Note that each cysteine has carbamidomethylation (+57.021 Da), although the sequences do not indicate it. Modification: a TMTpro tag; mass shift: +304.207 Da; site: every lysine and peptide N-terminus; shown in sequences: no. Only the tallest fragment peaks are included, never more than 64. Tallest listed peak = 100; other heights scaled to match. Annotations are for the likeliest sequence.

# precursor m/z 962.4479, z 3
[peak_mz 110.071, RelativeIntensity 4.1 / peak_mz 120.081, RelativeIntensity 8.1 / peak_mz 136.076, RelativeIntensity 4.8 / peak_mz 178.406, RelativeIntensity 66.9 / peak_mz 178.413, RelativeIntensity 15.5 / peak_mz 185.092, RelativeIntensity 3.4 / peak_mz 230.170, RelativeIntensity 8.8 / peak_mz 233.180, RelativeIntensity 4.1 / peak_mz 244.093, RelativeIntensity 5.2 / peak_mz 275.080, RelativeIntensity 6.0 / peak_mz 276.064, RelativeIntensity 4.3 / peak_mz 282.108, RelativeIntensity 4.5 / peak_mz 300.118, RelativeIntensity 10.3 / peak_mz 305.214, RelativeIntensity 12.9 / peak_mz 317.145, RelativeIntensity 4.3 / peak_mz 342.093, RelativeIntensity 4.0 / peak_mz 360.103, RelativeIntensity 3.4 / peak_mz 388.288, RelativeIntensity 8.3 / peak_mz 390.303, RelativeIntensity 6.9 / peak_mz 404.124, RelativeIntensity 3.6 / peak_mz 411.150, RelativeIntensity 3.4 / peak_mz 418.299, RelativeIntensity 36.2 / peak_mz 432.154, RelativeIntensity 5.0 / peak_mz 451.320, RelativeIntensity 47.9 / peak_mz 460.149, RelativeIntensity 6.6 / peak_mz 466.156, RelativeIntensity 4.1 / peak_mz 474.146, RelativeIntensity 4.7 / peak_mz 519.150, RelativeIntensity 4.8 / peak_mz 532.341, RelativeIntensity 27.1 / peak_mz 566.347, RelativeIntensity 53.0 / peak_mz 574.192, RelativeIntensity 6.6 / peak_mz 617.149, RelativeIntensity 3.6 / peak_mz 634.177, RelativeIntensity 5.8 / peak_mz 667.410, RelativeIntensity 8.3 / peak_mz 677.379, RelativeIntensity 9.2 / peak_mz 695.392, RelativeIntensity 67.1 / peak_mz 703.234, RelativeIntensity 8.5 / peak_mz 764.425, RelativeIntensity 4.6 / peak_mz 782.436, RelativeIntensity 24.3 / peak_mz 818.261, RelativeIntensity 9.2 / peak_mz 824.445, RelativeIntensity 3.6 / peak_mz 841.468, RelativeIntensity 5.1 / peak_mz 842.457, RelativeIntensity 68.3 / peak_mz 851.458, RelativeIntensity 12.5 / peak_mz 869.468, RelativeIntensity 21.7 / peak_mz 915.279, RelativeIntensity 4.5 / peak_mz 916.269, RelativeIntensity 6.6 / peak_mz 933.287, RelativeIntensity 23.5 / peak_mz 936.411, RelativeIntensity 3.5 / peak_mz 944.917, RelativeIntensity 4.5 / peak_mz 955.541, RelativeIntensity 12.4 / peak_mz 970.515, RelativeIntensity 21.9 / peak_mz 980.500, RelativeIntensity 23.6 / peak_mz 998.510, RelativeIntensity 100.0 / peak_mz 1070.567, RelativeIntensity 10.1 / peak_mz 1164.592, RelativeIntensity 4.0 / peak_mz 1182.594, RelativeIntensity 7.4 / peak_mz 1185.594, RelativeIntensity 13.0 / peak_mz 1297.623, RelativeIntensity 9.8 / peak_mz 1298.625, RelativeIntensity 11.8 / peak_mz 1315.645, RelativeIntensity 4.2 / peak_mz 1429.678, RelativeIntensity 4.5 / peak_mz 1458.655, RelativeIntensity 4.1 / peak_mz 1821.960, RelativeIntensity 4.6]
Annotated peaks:
  451.320 y1 +K
  566.347 y2 +D
  842.457 y4 +FE
  955.541 y5 +L
  1070.567 y6 +D
  1185.594 y7 +D
  418.299 b1 +I
  532.341 b2 +N
  782.436 b4 +YS
  869.468 b5 +S
  998.510 b6 +E
  1182.594 b8 +PS
  1297.623 b9 +D
  677.379 y3-H2O
  824.445 y4-H2O
  764.425 b4-H2O
  851.458 b5-H2O
  980.500 b6-H2O
  1164.592 b8-H2O
  390.303 a1
  667.410 a3
  841.468 a5
  970.515 a6
  185.092 PS internal
  244.093 NE internal
  275.080 CN internal
  276.064 DC internal
  282.108 PSD-H2O internal
  300.118 PSD internal
  342.093 EDD-H2O internal
  360.103 EDD internal
  404.124 CNE internal
  460.149 PSDC internal
  474.146 NEDD internal
  519.150 DCNE internal
  574.192 PSDCN internal
  703.234 PSDCNE internal
  120.081 imm(F)
  136.076 imm(Y)
  305.214 tag ion
  1298.625 b9 isotope
Best candidate: INYSSEPSDCNEDDLFEDK
Reliability: high
Modified residues: only the fixed ones
Elemental formula: C110[13C]14H187N25[15N]4O47S
Bonds covered: 13 of 18
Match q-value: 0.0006
Neutral mass: 2884.322 Da

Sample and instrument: The sample derives from Homo sapiens. Digestion protease: trypsin. The fragmentation method was HCD, and the measurements were made on Orbitrap Fusion Lumos.